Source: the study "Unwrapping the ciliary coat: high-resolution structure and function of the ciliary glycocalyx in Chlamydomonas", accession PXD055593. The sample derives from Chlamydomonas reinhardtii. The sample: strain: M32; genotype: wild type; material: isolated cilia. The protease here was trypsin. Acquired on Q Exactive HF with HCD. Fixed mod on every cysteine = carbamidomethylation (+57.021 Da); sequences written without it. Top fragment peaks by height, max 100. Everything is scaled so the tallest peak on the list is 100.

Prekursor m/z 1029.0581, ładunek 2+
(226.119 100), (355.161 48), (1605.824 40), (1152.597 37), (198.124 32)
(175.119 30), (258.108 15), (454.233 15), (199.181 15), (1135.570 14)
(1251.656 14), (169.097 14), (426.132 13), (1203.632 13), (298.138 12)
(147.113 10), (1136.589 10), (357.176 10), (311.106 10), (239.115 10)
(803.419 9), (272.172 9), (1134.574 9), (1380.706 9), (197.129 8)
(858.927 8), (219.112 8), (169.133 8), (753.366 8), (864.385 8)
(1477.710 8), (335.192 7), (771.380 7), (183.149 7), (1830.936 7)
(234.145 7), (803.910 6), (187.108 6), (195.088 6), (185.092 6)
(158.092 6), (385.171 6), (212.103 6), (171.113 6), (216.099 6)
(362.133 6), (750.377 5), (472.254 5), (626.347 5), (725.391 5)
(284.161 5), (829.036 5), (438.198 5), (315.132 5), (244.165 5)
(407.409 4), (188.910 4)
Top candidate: LIPQPQEVPQRPAMHTSK
Confidence in the match: near certain
Alternatives: n/a
Elemental formula: C90H149N27O26S
Bond coverage: 10 of 17
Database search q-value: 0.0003
From protein: Uncharacterized protein (CHLRE_09g393954v5, A8J098)
Specificity: one end was not made by the enzyme
Stretches of unproven order: P3-Q4, P5-Q6, P9-R11, P12-M14
Peaks accounted for: internal-PQE 355.161 | y14 1605.824 | y10 1152.597 | y4-18 454.233 | a2 199.181 | y10-17 1135.570 | y11 1251.656 | y1 147.113 | internal-QEV 357.176 | y14(2+) 803.419 | y10-18 1134.574 | y12 1380.706 | y15-17(2+) 858.927 | y7-18 753.366 | y3 335.192 | y7 771.380 | y16 1830.936 | y2 234.145 | y4 472.254 | y11(2+) 626.347